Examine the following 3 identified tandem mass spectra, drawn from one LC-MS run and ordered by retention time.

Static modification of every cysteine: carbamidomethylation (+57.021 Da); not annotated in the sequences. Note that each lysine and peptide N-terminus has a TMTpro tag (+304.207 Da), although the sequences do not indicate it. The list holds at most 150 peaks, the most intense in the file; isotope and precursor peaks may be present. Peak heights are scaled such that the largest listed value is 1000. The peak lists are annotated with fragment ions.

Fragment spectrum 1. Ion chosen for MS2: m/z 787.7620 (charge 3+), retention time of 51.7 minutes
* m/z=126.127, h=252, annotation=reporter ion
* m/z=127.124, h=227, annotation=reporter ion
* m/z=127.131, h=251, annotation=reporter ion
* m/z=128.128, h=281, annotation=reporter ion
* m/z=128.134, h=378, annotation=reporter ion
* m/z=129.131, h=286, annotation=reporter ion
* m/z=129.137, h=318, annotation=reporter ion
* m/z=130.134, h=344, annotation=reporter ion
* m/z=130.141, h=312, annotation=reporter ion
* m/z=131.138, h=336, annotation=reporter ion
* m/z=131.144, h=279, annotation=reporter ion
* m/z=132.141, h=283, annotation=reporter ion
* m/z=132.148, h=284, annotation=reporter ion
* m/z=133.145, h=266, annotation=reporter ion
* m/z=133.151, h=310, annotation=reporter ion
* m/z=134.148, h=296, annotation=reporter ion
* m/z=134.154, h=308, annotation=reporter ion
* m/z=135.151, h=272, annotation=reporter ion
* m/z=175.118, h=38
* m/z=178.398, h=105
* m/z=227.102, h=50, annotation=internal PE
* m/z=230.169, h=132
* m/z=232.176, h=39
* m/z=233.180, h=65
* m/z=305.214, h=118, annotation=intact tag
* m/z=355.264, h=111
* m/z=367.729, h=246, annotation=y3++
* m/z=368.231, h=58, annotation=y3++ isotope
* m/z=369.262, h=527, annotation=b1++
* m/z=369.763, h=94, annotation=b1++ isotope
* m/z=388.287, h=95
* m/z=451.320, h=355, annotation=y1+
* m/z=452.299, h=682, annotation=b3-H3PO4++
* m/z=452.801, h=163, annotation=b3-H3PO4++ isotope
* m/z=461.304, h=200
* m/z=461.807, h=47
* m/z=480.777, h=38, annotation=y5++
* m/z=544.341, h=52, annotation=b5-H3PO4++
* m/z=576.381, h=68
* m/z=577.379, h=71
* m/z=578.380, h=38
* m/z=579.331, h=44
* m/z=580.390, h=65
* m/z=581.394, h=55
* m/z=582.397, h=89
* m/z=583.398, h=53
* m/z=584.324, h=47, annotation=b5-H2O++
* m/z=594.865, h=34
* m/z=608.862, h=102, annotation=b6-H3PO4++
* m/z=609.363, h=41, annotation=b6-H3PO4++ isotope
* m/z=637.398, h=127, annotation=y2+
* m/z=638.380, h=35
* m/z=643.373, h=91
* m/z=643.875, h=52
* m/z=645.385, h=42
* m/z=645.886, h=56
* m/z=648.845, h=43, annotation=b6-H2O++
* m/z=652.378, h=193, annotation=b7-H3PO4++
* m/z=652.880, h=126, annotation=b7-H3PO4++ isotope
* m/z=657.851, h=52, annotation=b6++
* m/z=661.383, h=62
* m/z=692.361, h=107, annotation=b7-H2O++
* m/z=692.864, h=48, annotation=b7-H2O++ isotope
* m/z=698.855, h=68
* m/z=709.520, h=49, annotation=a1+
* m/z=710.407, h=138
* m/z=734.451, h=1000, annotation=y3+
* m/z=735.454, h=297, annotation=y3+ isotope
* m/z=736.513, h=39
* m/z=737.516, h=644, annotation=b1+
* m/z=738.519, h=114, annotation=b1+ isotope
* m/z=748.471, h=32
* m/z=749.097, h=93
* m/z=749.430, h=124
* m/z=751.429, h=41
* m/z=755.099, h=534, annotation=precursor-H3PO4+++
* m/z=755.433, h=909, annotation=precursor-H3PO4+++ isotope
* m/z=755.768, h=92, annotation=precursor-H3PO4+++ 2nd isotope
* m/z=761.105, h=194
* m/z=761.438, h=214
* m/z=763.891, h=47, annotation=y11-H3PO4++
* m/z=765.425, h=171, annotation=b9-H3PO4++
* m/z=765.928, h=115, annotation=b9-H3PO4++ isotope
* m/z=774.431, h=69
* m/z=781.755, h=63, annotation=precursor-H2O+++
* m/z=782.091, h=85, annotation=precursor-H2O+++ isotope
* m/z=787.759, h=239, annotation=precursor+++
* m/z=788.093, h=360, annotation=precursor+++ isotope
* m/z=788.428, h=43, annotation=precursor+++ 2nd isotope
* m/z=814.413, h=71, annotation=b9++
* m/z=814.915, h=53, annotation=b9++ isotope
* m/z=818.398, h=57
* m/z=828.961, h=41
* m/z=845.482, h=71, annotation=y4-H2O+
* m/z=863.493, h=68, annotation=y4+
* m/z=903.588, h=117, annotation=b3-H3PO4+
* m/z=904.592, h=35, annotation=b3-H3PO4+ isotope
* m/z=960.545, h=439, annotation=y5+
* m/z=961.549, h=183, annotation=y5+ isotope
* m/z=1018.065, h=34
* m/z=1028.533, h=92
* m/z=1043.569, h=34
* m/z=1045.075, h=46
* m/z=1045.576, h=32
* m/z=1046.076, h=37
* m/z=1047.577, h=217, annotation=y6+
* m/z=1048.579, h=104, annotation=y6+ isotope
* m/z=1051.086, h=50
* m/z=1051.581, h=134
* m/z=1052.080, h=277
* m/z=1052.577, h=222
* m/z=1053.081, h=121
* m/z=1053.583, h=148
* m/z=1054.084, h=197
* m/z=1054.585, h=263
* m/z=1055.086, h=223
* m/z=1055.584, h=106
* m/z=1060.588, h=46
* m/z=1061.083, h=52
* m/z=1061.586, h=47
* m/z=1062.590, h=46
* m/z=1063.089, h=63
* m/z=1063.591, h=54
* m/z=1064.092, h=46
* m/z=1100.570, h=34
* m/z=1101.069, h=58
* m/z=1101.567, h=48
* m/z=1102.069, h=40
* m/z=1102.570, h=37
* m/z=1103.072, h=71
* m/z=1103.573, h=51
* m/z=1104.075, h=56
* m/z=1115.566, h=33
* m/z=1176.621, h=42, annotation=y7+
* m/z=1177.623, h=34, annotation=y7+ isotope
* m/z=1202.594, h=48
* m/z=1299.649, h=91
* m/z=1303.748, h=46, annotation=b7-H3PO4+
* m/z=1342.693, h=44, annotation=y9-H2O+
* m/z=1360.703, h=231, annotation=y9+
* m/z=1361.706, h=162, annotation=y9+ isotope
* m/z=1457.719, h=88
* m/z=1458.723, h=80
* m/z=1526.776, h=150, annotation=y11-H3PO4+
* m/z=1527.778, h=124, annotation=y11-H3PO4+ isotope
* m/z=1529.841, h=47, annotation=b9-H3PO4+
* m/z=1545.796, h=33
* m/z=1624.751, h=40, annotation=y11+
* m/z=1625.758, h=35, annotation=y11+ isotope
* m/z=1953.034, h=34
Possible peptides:
1. KPS(ph)PSESPEPWK [near certain, 99%]
Formula: C86[13C]21H169N18[15N]6O32P | Taxon: Homo sapiens | Residues the ladder does not order: P2-S3, P4-S5

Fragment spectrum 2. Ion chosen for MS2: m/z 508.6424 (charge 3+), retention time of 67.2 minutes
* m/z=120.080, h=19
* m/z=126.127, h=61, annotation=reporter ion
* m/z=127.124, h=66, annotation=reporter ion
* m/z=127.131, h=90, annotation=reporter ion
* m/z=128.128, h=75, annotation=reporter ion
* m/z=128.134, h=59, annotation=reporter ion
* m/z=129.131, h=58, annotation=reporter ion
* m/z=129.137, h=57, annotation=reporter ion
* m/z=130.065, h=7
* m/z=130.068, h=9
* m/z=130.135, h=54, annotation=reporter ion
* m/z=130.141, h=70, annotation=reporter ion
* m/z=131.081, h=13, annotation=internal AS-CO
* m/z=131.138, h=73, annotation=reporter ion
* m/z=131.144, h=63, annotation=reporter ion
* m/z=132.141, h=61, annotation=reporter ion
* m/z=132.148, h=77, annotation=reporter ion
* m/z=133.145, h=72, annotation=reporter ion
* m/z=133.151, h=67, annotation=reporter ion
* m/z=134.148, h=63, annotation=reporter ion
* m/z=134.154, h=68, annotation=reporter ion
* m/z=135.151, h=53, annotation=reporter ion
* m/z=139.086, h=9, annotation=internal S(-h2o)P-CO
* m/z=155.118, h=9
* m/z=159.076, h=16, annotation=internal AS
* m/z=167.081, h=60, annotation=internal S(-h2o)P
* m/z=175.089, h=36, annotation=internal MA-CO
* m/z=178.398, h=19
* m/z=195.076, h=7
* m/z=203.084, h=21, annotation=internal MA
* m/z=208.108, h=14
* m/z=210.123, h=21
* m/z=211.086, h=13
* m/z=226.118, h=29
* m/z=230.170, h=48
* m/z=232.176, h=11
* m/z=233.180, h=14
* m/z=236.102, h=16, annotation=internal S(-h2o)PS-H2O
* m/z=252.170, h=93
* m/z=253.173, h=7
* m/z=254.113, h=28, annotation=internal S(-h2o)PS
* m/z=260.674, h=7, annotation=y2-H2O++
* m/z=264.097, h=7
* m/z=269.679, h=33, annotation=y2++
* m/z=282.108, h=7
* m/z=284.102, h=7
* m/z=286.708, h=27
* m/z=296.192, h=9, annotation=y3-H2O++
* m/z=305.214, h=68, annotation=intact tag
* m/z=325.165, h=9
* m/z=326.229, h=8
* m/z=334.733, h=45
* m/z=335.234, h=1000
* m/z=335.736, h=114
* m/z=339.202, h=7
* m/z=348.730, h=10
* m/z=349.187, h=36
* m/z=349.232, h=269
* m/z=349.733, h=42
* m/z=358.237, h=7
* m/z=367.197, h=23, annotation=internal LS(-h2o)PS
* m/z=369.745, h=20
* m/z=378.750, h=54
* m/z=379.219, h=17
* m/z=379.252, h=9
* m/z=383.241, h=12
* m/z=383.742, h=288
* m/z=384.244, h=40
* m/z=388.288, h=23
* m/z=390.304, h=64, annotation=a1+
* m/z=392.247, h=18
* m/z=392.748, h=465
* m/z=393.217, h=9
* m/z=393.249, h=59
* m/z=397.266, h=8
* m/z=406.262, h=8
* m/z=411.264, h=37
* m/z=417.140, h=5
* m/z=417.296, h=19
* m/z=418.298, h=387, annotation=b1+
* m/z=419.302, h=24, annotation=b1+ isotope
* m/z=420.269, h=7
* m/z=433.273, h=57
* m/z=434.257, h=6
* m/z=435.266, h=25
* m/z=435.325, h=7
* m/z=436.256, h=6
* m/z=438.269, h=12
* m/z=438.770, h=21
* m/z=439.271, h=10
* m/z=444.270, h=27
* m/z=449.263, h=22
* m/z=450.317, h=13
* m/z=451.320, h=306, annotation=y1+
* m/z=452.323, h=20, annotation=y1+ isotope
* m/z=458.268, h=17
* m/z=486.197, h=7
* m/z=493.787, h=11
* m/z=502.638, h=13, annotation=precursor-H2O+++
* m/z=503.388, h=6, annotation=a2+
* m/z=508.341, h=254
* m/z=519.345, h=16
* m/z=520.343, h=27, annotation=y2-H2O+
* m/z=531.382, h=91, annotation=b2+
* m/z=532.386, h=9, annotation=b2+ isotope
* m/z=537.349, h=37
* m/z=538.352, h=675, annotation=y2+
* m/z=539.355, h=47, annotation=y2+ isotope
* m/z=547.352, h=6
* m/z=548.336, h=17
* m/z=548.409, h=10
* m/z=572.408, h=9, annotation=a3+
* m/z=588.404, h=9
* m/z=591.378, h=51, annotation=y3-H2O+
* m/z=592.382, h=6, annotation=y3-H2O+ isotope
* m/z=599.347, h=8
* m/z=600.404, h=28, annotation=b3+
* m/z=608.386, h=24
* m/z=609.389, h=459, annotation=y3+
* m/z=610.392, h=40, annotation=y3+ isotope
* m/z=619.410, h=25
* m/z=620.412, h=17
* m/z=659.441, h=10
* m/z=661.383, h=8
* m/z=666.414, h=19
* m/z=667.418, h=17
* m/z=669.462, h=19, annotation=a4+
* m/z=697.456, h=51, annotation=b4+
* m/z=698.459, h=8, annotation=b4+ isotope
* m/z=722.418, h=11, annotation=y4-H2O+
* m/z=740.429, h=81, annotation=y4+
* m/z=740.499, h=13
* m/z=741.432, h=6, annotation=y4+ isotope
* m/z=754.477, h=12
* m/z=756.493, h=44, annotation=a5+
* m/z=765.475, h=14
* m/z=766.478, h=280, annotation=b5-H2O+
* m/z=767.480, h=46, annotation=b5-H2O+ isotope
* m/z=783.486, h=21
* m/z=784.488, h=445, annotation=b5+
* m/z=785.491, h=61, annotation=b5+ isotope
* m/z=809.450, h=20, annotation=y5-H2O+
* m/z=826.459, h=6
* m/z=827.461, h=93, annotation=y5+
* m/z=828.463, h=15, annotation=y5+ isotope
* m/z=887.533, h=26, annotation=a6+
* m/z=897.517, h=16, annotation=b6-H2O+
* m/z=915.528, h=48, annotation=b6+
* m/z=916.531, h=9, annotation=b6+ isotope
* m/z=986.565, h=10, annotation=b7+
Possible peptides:
1. ILS(-h2o)PSMASK [very likely, 90%]
Formula: C56[13C]14H120N12[15N]4O18S | Taxon: Homo sapiens | Residues the ladder does not order: none

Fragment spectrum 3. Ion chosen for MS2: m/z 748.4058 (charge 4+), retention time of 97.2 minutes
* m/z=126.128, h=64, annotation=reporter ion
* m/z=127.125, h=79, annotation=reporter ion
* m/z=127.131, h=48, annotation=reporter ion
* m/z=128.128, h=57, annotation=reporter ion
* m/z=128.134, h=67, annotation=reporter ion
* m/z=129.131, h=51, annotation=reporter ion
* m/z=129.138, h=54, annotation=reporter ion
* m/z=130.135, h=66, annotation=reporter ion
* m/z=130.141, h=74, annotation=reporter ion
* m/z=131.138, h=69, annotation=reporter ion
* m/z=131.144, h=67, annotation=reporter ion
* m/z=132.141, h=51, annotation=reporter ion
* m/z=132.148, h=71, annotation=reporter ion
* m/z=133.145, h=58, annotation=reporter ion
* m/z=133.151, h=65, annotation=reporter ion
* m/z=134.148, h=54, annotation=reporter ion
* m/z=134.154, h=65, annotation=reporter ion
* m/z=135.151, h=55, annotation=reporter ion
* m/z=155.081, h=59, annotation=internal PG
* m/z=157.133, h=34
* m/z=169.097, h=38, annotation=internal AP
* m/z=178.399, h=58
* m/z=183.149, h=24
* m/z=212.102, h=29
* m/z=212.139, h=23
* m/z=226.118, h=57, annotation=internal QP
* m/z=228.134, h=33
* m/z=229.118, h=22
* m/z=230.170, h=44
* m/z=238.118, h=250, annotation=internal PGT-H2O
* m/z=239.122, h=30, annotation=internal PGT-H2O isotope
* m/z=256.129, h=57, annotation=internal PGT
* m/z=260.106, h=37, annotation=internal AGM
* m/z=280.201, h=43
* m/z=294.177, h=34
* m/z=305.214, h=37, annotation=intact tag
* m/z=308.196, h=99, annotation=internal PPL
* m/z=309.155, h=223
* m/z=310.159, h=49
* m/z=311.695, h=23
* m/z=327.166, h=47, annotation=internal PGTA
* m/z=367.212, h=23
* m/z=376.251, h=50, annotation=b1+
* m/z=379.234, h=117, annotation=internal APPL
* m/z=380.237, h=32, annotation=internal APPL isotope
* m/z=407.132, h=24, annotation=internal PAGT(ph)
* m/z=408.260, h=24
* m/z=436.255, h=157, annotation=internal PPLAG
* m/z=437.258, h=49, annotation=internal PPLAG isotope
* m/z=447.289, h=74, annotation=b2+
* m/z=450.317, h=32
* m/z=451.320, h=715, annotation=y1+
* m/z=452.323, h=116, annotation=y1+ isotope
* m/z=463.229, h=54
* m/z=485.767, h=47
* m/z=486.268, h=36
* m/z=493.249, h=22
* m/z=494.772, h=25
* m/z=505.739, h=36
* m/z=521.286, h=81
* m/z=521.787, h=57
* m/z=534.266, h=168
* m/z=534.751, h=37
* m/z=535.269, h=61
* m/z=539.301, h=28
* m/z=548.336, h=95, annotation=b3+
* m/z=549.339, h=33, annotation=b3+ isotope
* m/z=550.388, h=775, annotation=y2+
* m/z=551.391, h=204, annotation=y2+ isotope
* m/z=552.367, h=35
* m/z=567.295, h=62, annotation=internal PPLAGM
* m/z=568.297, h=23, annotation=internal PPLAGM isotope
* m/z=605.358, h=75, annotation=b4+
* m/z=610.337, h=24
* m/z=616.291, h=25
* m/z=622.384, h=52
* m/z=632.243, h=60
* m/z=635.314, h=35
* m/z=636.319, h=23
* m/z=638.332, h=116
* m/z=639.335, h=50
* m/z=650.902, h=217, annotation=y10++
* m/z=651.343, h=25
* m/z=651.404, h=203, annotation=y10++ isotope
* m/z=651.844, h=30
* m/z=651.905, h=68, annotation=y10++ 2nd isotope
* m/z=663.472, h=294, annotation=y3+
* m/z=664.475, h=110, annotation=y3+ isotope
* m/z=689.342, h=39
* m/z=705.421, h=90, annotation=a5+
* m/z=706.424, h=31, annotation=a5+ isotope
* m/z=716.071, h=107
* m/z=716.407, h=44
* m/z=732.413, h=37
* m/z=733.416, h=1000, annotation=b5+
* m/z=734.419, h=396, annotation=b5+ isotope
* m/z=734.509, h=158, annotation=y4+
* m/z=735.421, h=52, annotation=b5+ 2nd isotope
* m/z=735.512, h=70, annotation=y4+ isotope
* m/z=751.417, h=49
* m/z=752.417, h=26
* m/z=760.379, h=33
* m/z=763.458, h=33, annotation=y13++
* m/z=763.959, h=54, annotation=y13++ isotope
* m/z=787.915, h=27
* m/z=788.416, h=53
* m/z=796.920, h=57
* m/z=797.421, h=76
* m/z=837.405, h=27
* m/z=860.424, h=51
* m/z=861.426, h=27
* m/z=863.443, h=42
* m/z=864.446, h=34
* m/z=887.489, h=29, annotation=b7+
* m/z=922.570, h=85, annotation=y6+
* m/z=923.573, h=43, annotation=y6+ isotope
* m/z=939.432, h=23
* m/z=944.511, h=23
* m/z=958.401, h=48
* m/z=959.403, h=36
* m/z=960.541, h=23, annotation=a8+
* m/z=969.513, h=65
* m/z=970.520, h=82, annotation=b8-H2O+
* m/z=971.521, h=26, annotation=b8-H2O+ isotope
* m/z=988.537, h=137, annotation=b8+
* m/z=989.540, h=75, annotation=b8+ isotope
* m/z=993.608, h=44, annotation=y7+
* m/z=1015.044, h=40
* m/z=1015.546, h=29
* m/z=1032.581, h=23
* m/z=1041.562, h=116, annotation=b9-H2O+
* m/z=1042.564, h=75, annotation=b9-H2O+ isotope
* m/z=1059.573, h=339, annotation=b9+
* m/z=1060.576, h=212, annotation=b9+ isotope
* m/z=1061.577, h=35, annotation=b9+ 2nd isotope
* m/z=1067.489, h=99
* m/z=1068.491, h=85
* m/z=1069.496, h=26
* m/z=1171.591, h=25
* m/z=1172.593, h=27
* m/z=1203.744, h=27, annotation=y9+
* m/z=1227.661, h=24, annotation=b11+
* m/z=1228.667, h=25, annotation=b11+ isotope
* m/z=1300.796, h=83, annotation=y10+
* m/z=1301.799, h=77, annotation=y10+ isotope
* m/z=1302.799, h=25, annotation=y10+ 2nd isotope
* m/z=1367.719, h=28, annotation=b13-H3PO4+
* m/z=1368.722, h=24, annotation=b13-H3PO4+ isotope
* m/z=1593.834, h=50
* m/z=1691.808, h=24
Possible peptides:
1. AATGQPGTAPAGT(ph)PGAPPLAGMAIVK [near certain, 99%]
Formula: C117[13C]14H219N30[15N]4O40PS | Taxon: Homo sapiens | Specificity: one end was not made by the enzyme | Residues the ladder does not order: P6-G7, P10-A11, G12-T13, P14-A16, P18-L19, G21-M22

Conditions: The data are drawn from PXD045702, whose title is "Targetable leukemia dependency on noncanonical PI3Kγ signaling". Derived from Homo sapiens. The study examines the dependency of acute leukemia cells on noncanonical PI3Kγ signaling, including PAK1 as a substrate, and the effects of the PI3Kγ inhibitor eganelisib. These runs are two injections of one TMTpro-18plex multiplexed phosphopeptide-enriched sample, so the conditions are mixed within each run. Recorded for this sample: extract: phosphopeptide enrichment (Fe-NTA). Digestion of the proteins employed trypsin. MS instrument: Orbitrap Fusion Lumos | fragmentation: HCD.